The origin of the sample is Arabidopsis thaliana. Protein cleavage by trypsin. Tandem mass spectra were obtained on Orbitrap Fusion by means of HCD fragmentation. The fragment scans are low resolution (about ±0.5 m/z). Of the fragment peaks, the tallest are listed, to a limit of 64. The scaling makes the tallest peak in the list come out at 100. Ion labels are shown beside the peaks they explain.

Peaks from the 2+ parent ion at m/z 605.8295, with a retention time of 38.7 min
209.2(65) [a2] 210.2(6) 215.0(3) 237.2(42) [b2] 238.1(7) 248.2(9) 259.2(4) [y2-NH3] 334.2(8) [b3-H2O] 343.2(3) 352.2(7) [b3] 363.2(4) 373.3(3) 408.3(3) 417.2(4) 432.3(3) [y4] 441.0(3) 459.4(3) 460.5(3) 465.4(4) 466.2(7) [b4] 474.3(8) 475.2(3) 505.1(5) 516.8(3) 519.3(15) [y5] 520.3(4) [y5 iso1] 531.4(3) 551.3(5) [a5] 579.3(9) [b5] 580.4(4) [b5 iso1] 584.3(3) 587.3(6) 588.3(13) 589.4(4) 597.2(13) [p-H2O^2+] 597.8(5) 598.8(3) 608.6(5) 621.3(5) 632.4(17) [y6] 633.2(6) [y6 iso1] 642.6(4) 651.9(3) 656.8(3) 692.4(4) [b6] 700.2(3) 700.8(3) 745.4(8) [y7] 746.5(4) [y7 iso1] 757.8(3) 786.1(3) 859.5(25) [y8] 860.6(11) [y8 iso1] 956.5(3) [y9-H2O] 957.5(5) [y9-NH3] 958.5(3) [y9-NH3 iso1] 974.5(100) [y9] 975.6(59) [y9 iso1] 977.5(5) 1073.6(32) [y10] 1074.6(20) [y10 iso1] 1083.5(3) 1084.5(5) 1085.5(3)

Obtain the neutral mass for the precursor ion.
The value is 1209.644 Da, the product of (m/z − 1.00728) and 2.

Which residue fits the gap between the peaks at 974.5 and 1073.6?
The spacing of 99.1 matches valine (V), whose residue mass is 99.1.

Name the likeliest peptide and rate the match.
HVDNLISGVTR
P(correct): 0.99

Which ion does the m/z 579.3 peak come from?
m/z 579.3: b5, the first 5 residues (HVDNL), charge 1+.

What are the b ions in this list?
b2, b3, b4, b5 and b6.

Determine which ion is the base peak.
m/z 974.5 represents y9, namely the last 9 residues (DNLISGVTR), charge 1+.

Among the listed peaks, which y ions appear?
y4, y5, y6, y7, y8, y9 and y10.